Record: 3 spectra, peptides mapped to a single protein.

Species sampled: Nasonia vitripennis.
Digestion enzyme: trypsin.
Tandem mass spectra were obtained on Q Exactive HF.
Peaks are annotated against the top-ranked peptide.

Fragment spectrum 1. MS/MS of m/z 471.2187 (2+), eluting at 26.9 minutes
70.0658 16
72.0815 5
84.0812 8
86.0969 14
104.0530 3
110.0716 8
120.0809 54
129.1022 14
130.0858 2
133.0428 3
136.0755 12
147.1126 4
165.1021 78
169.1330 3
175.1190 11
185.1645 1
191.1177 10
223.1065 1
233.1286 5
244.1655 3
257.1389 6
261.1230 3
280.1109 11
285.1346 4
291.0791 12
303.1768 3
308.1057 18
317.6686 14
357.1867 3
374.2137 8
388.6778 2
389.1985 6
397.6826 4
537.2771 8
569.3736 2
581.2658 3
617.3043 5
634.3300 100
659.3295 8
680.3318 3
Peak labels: 175.1190 is y1 +R | 303.1768 is y2 +Q | 374.2137 is y3 +A | 537.2771 is y4 +Y | 634.3300 is y5 +P | 317.6686 is y5++ | 397.6826 is y6++ +C[Carbamidomethyl] | 308.1057 is b2 +FC[Carbamidomethyl] | 357.1867 is y3-NH3 | 617.3043 is y5-NH3 | 280.1109 is a2 | 233.1286 is internal PY-CO | 261.1230 is internal PY | 70.0658 is imm(P) | 120.0809 is imm(F) | 133.0428 is imm(C(cam)) | 136.0755 is imm(Y)
Rank 1: FC[Carbamidomethyl]PYAQR [99%]

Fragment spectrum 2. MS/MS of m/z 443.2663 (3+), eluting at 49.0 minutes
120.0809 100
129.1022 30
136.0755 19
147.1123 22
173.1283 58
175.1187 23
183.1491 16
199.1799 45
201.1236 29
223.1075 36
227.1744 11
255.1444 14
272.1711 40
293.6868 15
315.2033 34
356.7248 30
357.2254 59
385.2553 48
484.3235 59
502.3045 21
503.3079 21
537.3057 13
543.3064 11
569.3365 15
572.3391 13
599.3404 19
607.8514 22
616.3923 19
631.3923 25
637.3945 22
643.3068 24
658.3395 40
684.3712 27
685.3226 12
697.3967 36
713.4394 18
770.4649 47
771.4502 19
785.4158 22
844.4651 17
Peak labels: 175.1187 is y1 +R | 272.1711 is y2 +P | 385.2553 is y3 +I | 484.3235 is y4 +V | 631.3923 is y5 +F | 607.8514 is y10++ | 227.1744 is b2 +IL | 569.3365 is b5 +RGE | 697.3967 is b6 +Q | 844.4651 is b7 +F | 255.1444 is y2-NH3 | 599.3404 is y10-NH3++ | 199.1799 is a2 | 120.0809 is imm(F)
Rank 1: ILRGEQFVIPR [99%]

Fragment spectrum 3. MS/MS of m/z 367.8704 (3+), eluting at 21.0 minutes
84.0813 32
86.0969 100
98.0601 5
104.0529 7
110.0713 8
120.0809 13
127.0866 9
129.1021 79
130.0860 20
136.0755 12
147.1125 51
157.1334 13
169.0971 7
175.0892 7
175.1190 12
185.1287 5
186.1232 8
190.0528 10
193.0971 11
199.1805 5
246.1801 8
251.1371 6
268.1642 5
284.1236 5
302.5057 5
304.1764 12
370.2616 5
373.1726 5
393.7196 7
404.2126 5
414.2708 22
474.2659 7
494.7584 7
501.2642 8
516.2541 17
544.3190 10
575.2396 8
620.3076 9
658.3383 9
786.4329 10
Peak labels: 147.1125 is y1 +K | 246.1801 is y2 +V | 414.2708 is y4 +PA | 658.3383 is y6 +ED | 786.4329 is y7 +K | 393.7196 is y7++ | 494.7584 is y9++ +AM | 185.1287 is b2 +LA | 129.1021 is y1-H2O | 130.0860 is y1-NH3 | 157.1334 is a2 | 169.0971 is internal PA | 268.1642 is internal PAV | 284.1236 is internal DPA | 373.1726 is internal KED | 84.0813 is imm(K-NH3) | 86.0969 is imm(L/I) | 104.0529 is imm(M)
Rank 1: LAMKEDPAVK [99%]

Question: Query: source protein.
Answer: Uncharacterized protein (A0A7M7HIQ2).

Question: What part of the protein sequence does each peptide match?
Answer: FCPYAQR (28-34), ILRGEQFVIPR (184-194), LAMKEDPAVK (205-214).

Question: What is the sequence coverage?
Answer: The sequence coverage is 28 of 241 residues, equal to 12%.